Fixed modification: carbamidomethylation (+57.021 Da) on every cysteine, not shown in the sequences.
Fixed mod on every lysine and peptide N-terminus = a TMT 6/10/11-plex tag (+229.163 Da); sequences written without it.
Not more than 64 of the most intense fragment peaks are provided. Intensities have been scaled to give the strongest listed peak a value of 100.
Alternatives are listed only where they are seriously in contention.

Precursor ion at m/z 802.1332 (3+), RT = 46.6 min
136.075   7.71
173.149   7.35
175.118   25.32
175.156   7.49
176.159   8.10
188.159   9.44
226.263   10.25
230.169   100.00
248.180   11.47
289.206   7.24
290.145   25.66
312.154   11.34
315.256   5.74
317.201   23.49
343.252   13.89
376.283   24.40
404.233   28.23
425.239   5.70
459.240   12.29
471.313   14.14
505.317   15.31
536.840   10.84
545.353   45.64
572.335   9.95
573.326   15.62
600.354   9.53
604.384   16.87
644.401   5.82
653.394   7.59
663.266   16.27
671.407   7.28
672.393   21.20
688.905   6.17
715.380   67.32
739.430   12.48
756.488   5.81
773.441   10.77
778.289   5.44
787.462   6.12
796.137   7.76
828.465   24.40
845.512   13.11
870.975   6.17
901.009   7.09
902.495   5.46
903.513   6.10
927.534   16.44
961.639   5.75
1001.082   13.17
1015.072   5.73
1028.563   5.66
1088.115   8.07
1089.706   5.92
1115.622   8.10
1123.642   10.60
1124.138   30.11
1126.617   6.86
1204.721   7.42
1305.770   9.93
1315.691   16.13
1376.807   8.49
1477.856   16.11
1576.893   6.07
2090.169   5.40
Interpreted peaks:
505.317	y2 +EK
604.384	y3 +V
961.639	y4 +K
1089.706	y5 +Q
545.353	y5^2
1204.721	y6 +D
1305.770	y7 +T
653.394	y7^2
1376.807	y8 +A
688.905	y8^2
1477.856	y9 +T
739.430	y9^2
845.512	y11^2 +LV
1001.082	y14^2 +PVD
317.201	b1 +S
404.233	b2 +S
600.354	b4 +PV
715.380	b5 +D
828.465	b6 +L
927.534	b7 +V
1028.563	b8 +T
1315.691	b11 +ATD
901.009	b13^2 +QK
1015.072	b15^2 +VE
536.840	y5-NH3^2
289.206	a1
796.137	p-H2O^3
312.154	internal PVD
425.239	internal PVDL
230.169	whole tag
Putative peptide: SSPVDLVTATDQKVEK - 0.99
Modifications: only the fixed ones
Calculated monoisotopic mass: 2403.3829 Da
Precursor mass error: -2.1 ppm
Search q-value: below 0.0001
Protein: Inositol monophosphatase 1 (IMPA1, P29218)
Location: 37-52
Species: Homo sapiens
Stretches of unproven order: P3-V4

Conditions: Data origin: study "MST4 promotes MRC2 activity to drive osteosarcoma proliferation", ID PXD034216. The sample originates from Homo sapiens. Sample conditions: strain: SaOS-2; material: osteosarcoma cells; tmt mix: MST4 overexpression and empty vector control, three replicates each. The enzyme used for digestion was trypsin. MS instrument: Orbitrap Fusion | fragmentation: HCD.